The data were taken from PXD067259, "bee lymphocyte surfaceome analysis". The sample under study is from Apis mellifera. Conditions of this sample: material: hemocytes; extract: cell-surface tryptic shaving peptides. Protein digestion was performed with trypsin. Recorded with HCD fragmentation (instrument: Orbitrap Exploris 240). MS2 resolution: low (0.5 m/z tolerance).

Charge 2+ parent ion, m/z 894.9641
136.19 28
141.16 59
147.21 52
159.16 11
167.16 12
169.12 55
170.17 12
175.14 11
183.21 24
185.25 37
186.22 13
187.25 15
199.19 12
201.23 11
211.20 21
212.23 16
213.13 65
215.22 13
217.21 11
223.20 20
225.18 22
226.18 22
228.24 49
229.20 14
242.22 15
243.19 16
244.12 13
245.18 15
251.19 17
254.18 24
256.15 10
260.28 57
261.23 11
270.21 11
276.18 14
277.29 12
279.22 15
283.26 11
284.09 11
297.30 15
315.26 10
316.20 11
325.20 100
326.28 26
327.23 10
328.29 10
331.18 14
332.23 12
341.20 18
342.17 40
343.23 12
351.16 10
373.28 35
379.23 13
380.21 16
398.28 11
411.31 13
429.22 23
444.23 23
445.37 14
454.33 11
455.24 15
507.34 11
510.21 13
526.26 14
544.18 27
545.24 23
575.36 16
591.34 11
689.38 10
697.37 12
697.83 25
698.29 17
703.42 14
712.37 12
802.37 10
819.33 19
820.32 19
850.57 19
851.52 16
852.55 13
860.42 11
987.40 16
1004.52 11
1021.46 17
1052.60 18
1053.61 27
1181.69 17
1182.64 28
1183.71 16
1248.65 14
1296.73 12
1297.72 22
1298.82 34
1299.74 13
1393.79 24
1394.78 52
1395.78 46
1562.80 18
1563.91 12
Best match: VKPAPDESDFQMALLK (confidence 99%)
Modifications: none | Elemental formula: C80H129N19O25S | Monoisotopic mass: 1787.9128 Da | Mass error: +0.5 ppm | Intensity explained: 27% | Cleavages seen: 13 of 15 | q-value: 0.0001 | Protein: Interleukin enhancer-binding factor 2 homolog isoform X1 (552452, A0A7M7GNT1) | Stretches of unproven order: V1-K2, S8-D9
Labelled peaks: {"y1": 147.21, "b2-NH3": 211.20, "b2": 228.24, "y2-H2O": 242.22, "y2-NH3": 243.19, "y2": 260.28, "a3": 297.30, "b3": 325.20, "y3": 373.28, "b4-NH3": 379.23, "y4": 444.23, "y5": 575.36, "b6-NH3 or y10++": 591.34, "y12++": 697.37, "y6": 703.42, "y7": 850.57, "y9": 1052.60, "y10": 1181.69, "y11": 1296.73, "y12": 1393.79}